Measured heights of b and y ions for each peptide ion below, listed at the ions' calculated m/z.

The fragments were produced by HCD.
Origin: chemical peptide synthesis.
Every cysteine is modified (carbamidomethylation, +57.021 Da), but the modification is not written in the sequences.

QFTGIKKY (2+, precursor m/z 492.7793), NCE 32
(182.081, 72%) y1; (276.134, 21%) b2; (304.692, 12%) y5++; (310.176, 100%) y2;
(355.216, 44%) y6++; (377.182, 7%) b3; (402.242, 29%) b7++; (428.750, 9%) y7++;
(434.203, 5%) b4; (438.271, 71%) y3; (547.287, 4%) b5; (551.355, 13%) y4;
(608.377, 45%) y5; (709.424, 78%) y6; (803.477, 5%) b7; (856.493, 15%) y7

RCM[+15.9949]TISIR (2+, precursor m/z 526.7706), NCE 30
(175.119, 100%) y1; (288.203, 6%) y2; (317.139, 5%) b2; (375.235, 5%) y3;
(383.173, 5%) b6++; (488.319, 17%) y4; (589.367, 7%) y5; (678.306, 16%) b5;
(765.338, 25%) b6; (878.422, 33%) b7; (896.433, 13%) y7

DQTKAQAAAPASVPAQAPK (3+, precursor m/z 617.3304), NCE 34
(147.113, 4%) y1; (244.093, 12%) b2; (244.166, 19%) y2; (306.179, 11%) y6++;
(315.203, 10%) y3; (336.669, 3%) b6++; (345.140, 3%) b3; (372.188, 16%) b7++;
(407.706, 10%) b8++; (443.261, 4%) y4; (473.235, 1%) b4; (483.274, 27%) y10++;
(491.751, 2%) b10++; (514.298, 5%) y5; (527.270, 2%) b11++; (544.273, 5%) b5;
(611.351, 100%) y6; (672.331, 6%) b6; (704.365, 3%) b15++; (710.420, 8%) y7;
(743.368, 13%) b7; (797.452, 25%) y8; (814.405, 12%) b8; (868.489, 16%) y9;
(885.442, 23%) b9; (965.541, 24%) y10; (1036.579, 2%) y11

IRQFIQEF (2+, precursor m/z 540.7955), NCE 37
(166.086, 91%) y1; (270.192, 7%) b2; (295.129, 2%) y2; (393.735, 7%) b6++;
(398.251, 41%) b3; (458.256, 2%) b7++; (545.319, 100%) b4; (658.404, 65%) b5;
(786.462, 57%) b6; (915.505, 19%) b7

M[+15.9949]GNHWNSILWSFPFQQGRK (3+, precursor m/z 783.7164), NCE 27
(147.113, 5%) y1; (360.235, 3%) y3; (422.164, 7%) b7++; (430.741, 38%) y7++;
(478.706, 5%) b8++; (504.275, 13%) y8++; (535.248, 8%) b9++; (547.791, 8%) y9++;
(616.353, 5%) y5; (628.287, 7%) b10++; (640.830, 12%) y10++; (671.803, 6%) b11++;
(697.372, 7%) y11++; (763.421, 10%) y6; (843.320, 6%) b7; (854.452, 4%) y14++;
(860.474, 100%) y7; (947.492, 4%) y15++; (956.404, 20%) b8; (1007.542, 17%) y8;
(1069.488, 36%) b9; (1094.574, 31%) y9; (1255.568, 4%) b10; (1280.653, 13%) y10;
(1342.600, 4%) b11; (1393.738, 4%) y11

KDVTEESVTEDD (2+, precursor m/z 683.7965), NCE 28
(134.045, 32%) y1; (244.129, 6%) b2; (249.072, 100%) y2; (343.198, 17%) b3;
(378.114, 15%) y3; (395.185, 2%) b7++; (444.245, 11%) b4; (444.719, 2%) b8++;
(479.162, 41%) y4; (495.243, 16%) b9++; (559.764, 2%) b10++; (573.288, 22%) b5;
(578.230, 5%) y5; (617.278, 5%) b11++; (665.262, 6%) y6; (702.330, 28%) b6;
(789.362, 28%) b7; (794.305, 4%) y7; (888.431, 90%) b8; (989.479, 43%) b9;
(1024.395, 2%) y9; (1118.521, 35%) b10; (1233.548, 5%) b11

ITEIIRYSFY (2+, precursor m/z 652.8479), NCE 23
(182.081, 48%) y1; (215.139, 55%) b2; (329.150, 44%) y2; (344.182, 29%) b3;
(416.182, 6%) y3; (445.261, 2%) b7++; (457.266, 25%) b4; (488.777, 11%) b8++;
(545.782, 5%) y8++; (562.311, 12%) b9++; (570.350, 8%) b5; (579.245, 11%) y4;
(596.306, 15%) y9++; (726.451, 21%) b6; (735.346, 38%) y5; (848.430, 64%) y6;
(889.514, 12%) b7; (961.514, 43%) y7; (976.546, 50%) b8; (1090.557, 100%) y8;
(1123.615, 48%) b9; (1191.604, 35%) y9

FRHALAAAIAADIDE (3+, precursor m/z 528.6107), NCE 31
(148.060, 60%) y1; (263.087, 58%) y2; (304.177, 2%) b2; (313.182, 2%) b5++;
(348.701, 9%) b6++; (384.219, 27%) b7++; (419.738, 100%) b8++; (476.280, 60%) b9++;
(511.798, 57%) b10++; (547.317, 18%) b11++; (604.830, 55%) b12++; (625.357, 6%) b5;
(661.372, 4%) b13++; (696.394, 6%) b6; (718.886, 9%) b14++; (767.431, 10%) b7;
(838.468, 44%) b8; (951.552, 12%) b9; (1022.589, 3%) b10; (1208.653, 14%) b12

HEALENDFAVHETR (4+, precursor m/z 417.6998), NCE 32
(175.119, 16%) y1; (267.109, 67%) b2; (271.638, 63%) y4++; (276.167, 40%) y2;
(321.172, 25%) y5++; (338.146, 100%) b3; (356.690, 37%) y6++; (405.209, 36%) y3;
(430.225, 23%) y7++; (451.230, 66%) b4; (487.738, 11%) y8++; (542.268, 90%) y4;
(544.760, 6%) y9++; (580.273, 17%) b5; (609.281, 1%) y10++; (641.337, 40%) y5;
(694.315, 3%) b6; (712.374, 34%) y6; (809.342, 2%) b7; (859.442, 6%) y7;
(974.469, 2%) y8

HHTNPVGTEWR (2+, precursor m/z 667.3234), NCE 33
(175.119, 9%) y1; (275.125, 87%) b2; (361.198, 25%) y2; (376.173, 7%) b3;
(422.719, 2%) y7++; (490.216, 5%) b4; (591.289, 2%) y4; (598.794, 39%) y10++;
(648.310, 10%) y5; (747.378, 3%) y6; (844.431, 42%) y7; (958.474, 36%) y8;
(973.449, 4%) b9; (1059.522, 100%) y9; (1196.581, 12%) y10